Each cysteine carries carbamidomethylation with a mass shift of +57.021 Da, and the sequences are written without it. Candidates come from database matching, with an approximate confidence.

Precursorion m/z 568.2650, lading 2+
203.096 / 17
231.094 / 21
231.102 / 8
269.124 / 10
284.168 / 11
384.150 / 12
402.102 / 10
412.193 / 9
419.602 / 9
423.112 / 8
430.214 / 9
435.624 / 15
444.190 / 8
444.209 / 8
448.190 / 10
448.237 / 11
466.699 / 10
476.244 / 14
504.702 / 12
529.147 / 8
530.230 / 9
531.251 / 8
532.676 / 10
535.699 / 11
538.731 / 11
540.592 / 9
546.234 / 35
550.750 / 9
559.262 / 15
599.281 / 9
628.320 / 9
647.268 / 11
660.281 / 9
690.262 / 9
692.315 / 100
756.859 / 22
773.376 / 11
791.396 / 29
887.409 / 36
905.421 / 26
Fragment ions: 476.244 = y4 | 692.315 = y6 +SE | 791.396 = y7 +V | 905.421 = y8 +N | 231.094 = b2 +TQ[+0.9840] | 444.209 = b4 +NV | 531.251 = b5 +S | 660.281 = b6 +E | 773.376 = y7-18 | 887.409 = y8-18 | 559.262 = precursor-18^2+
Candidate: TQ[+0.9840]NVSEETAR
Confidence: very strong, 98%
Other candidates: nothing close
Theoretical neutral mass: 1134.5153 Da
Mass error: +0.1 ppm
Explained intensity: 46%
Cleavages seen: 5 of 9
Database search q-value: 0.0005
Taxon: Caulobacter vibrioides
Order not shown by the fragments: T1-Q2, E7-R10

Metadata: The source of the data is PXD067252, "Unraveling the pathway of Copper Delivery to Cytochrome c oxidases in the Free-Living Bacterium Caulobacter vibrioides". Species sampled: Caulobacter vibrioides NA1000. Experimental condition: strain: NA1000; material: whole cells. Proteins were digested with trypsin. Tandem mass spectra were obtained on timsTOF Pro.